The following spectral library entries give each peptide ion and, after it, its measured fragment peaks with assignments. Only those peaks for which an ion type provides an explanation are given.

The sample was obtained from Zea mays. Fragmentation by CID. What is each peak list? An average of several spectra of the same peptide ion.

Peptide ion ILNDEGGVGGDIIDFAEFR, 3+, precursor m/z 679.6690
• 451.221: 0.10 y3
• 522.262: 0.20 y4
• 669.330: 0.55 y5
• 682.278: 0.08 b7-NH3
• 699.323: 0.11 b7
• 770.387: 0.09 a8
• 784.349: 1.00 y6
• 798.390: 0.21 b8
• 855.404: 0.04 b9
• 897.435: 0.63 y7
• 912.427: 0.06 b10
• 1010.511: 0.04 y8
• 1140.545: 0.15 b12
• 1239.578: 0.06 y11
Match probability: 0.99